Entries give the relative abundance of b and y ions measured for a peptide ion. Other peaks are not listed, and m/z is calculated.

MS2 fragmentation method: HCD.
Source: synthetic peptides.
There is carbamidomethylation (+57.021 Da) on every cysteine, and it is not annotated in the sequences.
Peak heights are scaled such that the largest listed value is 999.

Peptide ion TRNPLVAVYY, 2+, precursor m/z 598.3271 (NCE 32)
182.081 174 y1+
258.156 14 b2+
291.672 42 b5++
341.206 81 b6++
345.145 480 y2+
372.199 48 b3+
376.724 164 b7++
426.259 22 b8++
582.336 123 b5+
681.404 295 b6+
752.441 806 b7+
851.510 999 b8+
1014.573 125 b9+

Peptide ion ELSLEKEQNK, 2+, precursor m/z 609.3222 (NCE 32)
147.113 186 y1+
243.134 398 b2+
261.156 215 y2+
323.680 23 y5++
330.166 265 b3+
388.201 49 y6++
389.214 135 y3+
443.250 28 b4+
444.743 149 y7++
479.248 76 b8++
488.259 910 y8++
518.257 286 y4+
544.801 288 y9++
572.293 40 b5+
646.352 520 y5+
700.388 32 b6+
775.394 646 y6+
829.430 119 b7+
888.479 343 y7+
957.489 154 b8+
975.511 999 y8+
1071.532 61 b9+

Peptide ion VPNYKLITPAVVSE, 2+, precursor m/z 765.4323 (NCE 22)
148.060 67 y1+
197.128 22 b2+
235.092 375 y2+
311.171 13 b3+
334.161 260 y3+
433.229 38 y4+
474.235 25 b4+
504.266 7 y5+
549.321 167 b10++
598.856 999 b11++
601.319 272 y6+
602.330 65 b5+
648.390 871 b12++
667.372 6 y12++
691.906 325 b13++
702.367 180 y7+
715.414 31 b6+
715.898 110 y13++
815.451 9 y8+
828.498 196 b7+
928.535 12 y9+
929.545 215 b8+
1056.630 13 y10+
1097.635 81 b10+
1196.704 275 b11+
1219.693 11 y11+
1295.772 129 b12+
1333.736 17 y12+

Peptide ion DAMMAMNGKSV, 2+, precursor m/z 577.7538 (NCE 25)
118.086 233 y1+
187.071 322 b2+
205.118 332 y2+
318.112 883 b3+
333.213 52 y3+
390.235 169 y4+
419.202 113 y8++
449.152 261 b4+
484.722 313 y9++
504.278 313 y5+
519.214 35 b10++
520.189 296 b5+
635.318 516 y6+
651.230 86 b6+
706.355 999 y7+
765.273 22 b7+
822.294 24 b8+
837.396 779 y8+
950.389 65 b9+
968.436 176 y9+
1037.421 104 b10+

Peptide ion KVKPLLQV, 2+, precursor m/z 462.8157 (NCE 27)
118.086 264 y1+
228.171 228 b2+
246.145 482 y2+
283.705 16 b5++
340.247 307 b6++
356.266 289 b3+
359.229 105 y3+
404.276 704 b7++
453.318 30 b4+
472.313 12 y4+
566.402 271 b5+
569.366 461 y5+
679.487 999 b6+
697.461 545 y6+
796.529 419 y7+
807.545 276 b7+

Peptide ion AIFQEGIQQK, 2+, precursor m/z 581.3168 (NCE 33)
147.113 509 y1+
185.128 541 b2+
275.171 316 y2+
287.171 73 y5++
332.197 61 b3+
403.230 368 y3+
460.255 41 b4+
489.256 97 y8++
516.314 87 y4+
573.336 647 y5+
702.378 999 y6+
830.437 205 y7+
977.505 728 y8+

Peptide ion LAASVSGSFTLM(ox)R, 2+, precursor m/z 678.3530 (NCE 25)
175.119 13 y1+
185.128 205 b2+
256.166 130 b3+
322.154 12 y2+
343.198 130 b4+
435.238 39 y3+
442.266 79 b5+
507.258 50 y9++
529.298 17 b6+
536.286 67 y4+
550.774 77 y10++
586.292 94 y11++
621.811 17 y12++
683.354 87 y5+
770.387 102 y6+
827.408 375 y7+
914.440 999 y8+
1013.508 187 y9+
1100.541 199 y10+
1171.578 151 y11+
1242.615 17 y12+

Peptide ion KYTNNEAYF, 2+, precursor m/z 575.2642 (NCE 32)
166.086 999 y1+
311.153 30 b5++
329.150 427 y2+
375.674 85 b6++
393.213 31 b3+
507.256 35 b4+
621.299 149 b5+
750.342 334 b6+
821.379 851 b7+
984.442 310 b8+

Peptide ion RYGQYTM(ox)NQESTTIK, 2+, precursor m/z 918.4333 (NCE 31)
147.113 999 y1+
260.197 773 y2+
361.245 613 y3+
462.292 194 y4+
505.252 217 b4+
549.324 583 y5+
579.753 443 b9++
644.275 778 b10++
668.315 240 b5+
687.791 144 b11++
769.363 436 b6+
916.398 181 b7+
1030.441 503 b8+
1158.500 180 b9+
1287.542 209 b10+

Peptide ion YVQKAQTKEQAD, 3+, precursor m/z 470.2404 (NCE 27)
134.045 239 y1+
205.082 111 y2+
263.139 333 b2+
295.668 5 b5++
333.140 25 y3+
359.698 10 b6++
391.198 38 b3+
445.714 10 y8++
462.183 15 y4+
509.762 194 y9++
519.293 6 b4+
538.790 23 b9++
573.791 999 y10++
590.278 50 y5+
602.820 44 b10++
623.325 682 y11++
638.338 45 b11++
691.326 102 y6+
718.388 10 b6+
819.384 43 y7+
890.421 125 y8+
1018.516 35 y9+